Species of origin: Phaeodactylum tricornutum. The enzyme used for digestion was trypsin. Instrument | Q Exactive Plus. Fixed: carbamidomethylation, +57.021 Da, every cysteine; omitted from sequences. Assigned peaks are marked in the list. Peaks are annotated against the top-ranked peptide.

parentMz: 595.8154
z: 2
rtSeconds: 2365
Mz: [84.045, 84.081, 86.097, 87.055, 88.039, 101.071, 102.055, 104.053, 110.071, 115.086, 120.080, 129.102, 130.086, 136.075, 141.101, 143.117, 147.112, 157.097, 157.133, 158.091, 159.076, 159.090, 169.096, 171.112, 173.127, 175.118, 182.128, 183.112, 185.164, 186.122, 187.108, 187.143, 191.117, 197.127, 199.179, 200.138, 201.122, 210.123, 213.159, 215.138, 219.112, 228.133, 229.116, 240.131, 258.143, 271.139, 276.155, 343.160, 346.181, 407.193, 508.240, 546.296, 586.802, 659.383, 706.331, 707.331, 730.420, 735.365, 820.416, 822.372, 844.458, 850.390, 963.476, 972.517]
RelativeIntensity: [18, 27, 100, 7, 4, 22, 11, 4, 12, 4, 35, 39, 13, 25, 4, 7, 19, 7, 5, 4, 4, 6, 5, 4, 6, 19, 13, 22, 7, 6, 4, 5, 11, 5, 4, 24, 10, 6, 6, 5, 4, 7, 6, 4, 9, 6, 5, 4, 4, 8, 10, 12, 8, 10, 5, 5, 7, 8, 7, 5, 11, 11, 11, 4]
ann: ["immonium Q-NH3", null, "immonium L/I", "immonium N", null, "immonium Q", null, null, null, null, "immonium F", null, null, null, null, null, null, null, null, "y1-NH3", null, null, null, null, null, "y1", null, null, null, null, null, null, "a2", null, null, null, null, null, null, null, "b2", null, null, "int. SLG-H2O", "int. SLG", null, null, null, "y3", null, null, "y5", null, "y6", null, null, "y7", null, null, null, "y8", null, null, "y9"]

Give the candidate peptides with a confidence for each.
1. AFQNALSLGNR [99%]